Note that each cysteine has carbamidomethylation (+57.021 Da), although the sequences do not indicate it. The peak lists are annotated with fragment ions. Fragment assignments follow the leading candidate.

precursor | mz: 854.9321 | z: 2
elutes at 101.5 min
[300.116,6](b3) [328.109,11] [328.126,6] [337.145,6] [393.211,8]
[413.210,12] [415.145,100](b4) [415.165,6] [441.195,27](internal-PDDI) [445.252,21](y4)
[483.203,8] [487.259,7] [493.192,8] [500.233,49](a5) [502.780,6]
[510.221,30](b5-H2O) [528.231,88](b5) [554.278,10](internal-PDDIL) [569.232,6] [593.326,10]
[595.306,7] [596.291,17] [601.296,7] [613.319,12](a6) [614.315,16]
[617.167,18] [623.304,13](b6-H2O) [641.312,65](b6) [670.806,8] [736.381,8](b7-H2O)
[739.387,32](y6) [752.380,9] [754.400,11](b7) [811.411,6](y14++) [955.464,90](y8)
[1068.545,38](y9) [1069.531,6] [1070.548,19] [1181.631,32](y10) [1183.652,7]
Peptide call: SPDDILITDFFGNVR [very high, 99%]
Theoretical neutral mass: 1707.8468 Da | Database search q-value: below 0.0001 | Source protein: GPI-anchor transamidase (gpi8, Q9USP5) | Species: Schizosaccharomyces pombe | Measured neutral mass: 1707.850 Da | Stretches of unproven order: P2-D3, T8-D9, G12-R15

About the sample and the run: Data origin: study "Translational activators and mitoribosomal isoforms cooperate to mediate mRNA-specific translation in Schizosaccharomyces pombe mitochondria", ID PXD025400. The sample was taken from Schizosaccharomyces pombe 927. Experimental condition: material: mitochondria; extract: anti-cMyc immunoprecipitate. Protein cleavage by trypsin. The instrument was timsTOF Pro.